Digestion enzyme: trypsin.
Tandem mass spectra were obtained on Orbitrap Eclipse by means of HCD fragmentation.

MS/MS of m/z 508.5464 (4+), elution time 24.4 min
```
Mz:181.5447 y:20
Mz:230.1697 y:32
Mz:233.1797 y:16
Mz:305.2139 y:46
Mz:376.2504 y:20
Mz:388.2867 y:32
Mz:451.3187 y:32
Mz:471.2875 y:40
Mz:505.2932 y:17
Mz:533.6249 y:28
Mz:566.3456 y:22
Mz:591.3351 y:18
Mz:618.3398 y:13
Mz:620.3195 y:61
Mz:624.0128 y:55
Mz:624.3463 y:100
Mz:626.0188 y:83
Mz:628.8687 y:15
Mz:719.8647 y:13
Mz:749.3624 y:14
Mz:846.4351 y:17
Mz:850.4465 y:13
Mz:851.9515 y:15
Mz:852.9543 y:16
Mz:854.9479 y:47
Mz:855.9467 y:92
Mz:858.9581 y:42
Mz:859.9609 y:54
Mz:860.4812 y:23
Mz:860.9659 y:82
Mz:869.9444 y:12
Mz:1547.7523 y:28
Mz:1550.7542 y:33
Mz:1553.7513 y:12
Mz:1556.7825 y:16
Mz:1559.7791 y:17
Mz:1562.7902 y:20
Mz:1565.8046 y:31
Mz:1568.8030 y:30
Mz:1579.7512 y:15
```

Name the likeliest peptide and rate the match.
1. (tmtpro)-AEDEK(tmtpro)QRDK(tmtpro) (prob. 0.99)

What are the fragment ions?
451.3187 y_1, 566.3456 y_2, 471.2875 y_6(3+), 376.2504 b_1, 505.2932 b_2, 620.3195 b_3, 749.3624 b_4, 591.3351 b_5(2+), 305.2139 whole tag

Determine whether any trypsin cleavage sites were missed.
It contains 2, located after K5 and R7.

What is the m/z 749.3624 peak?
m/z 749.3624 is assigned as b_4, that is, the first 4 residues (AEDE), charge 1+.